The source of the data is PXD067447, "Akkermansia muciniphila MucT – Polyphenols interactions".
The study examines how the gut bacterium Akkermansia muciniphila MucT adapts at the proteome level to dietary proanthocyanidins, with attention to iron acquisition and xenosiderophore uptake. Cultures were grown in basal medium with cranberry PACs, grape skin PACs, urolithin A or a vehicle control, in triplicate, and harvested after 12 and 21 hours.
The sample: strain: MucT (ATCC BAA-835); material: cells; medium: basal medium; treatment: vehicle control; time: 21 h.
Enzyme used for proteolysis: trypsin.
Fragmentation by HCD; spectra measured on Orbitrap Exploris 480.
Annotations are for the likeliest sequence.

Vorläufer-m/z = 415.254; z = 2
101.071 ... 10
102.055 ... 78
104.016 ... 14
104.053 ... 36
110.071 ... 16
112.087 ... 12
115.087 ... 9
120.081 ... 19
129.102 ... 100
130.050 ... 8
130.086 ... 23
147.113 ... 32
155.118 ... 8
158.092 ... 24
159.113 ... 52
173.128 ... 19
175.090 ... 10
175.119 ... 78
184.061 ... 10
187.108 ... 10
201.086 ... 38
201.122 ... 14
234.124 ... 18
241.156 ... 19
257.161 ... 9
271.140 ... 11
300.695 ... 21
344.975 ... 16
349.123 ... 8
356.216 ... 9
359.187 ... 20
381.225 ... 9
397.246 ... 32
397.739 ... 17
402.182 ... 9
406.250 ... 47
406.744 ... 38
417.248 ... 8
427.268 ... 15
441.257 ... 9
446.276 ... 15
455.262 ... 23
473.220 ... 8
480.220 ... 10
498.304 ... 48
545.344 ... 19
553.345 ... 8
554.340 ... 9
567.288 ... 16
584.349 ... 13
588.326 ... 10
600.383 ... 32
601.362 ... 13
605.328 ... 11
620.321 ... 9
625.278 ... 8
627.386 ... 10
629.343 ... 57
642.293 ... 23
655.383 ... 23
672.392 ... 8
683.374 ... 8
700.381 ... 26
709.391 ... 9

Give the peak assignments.
175.119 (y1), 446.276 (y4), 545.344 (y5), 584.349 (b5), 655.383 (b6), 158.092 (y1-NH3), 101.071 (a1), 406.250 (parent-H2O²⁺), 406.744 (parent-NH3²⁺), 112.087 (Imm-R-NH3)

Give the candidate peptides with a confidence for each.
QRVSLAR
Conf.: fairly confident

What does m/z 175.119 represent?
The ion observed at m/z 175.119 is y1. It represents the last residue (R), charge 1+.

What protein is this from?
ABC transporter related (Amuc_0157, B2ULV7), residues 512 to 518.

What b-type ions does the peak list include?
b5 and b6.